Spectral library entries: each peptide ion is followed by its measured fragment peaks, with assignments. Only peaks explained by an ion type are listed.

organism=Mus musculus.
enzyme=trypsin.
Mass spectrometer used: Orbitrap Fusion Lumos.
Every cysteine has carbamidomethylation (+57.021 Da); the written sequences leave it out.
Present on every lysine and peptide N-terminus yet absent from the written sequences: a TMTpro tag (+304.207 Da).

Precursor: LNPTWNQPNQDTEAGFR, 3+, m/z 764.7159
120.081 0.031 <immonium F>, 158.092 0.035 <y(1)-NH3>, 159.091 0.523 <immonium W>, 175.119 0.108 <y(1)>, 212.103 0.101 <int NP>, 243.108 0.069 <int NQ>
301.129 0.068 <int WN>, 305.214 0.094 <intact tag>, 340.161 0.047 <int NQP>, 362.182 0.044 <y(3)-NH3>, 379.208 0.103 <y(3)>, 390.303 0.127 <a(1)>
418.298 0.334 <b(1)>, 433.219 0.039 <y(4)-NH3>, 450.245 0.210 <y(4)>, 455.188 0.037 <int PNQD>, 504.346 0.078 <a(2)>, 532.341 0.965 <b(2)>
579.288 0.081 <y(5)>, 629.393 0.057 <b(3)>, 680.335 0.386 <y(6)>, 702.445 0.090 <a(4)>, 712.430 0.302 <b(4)-H2O>, 730.441 0.396 <b(4)>
795.362 0.162 <y(7)>, 888.526 0.067 <a(5)>, 906.395 0.091 <y(8)-NH3>, 916.519 0.056 <b(5)>, 923.420 0.123 <y(8)>, 1020.436 0.043 <y(9)-NH3>
1030.563 0.076 <b(6)>, 1037.462 0.191 <y(9)>, 1117.491 0.097 <y(10)-NH3>, 1134.514 1.000 <y(10)>, 1244.564 0.060 <y(11)-H2O>, 1245.546 0.103 <y(11)-NH3>
1359.587 0.045 <y(12)-NH3>, 1376.615 0.118 <y(12)>, 1562.694 0.032 <y(13)>
Probability: 99%

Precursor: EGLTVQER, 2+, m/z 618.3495
112.087 0.114 <immonium R-NH3>, 158.092 0.301 <y(1)-NH3>, 175.119 1.000 <y(1)>, 254.149 0.155 <int GLT-H2O>, 272.160 0.189 <int GLT>, 287.135 0.092 <y(2)-NH3>
304.161 0.121 <y(2)>, 305.214 0.216 <intact tag>, 406.262 0.152 <a(1)>, 415.193 0.186 <y(3)-NH3>, 432.219 0.121 <y(3)>, 434.256 0.316 <b(1)>
491.278 0.273 <b(2)>, 531.286 0.124 <y(4)>, 576.366 0.154 <a(3)>, 604.362 0.365 <b(3)>, 632.338 0.121 <y(5)>, 677.418 0.068 <a(4)>
687.396 0.269 <b(4)-H2O>, 705.409 0.352 <b(4)>, 745.418 0.058 <y(6)>, 802.441 0.574 <y(7)>, 804.477 0.114 <b(5)>
Probability: 99%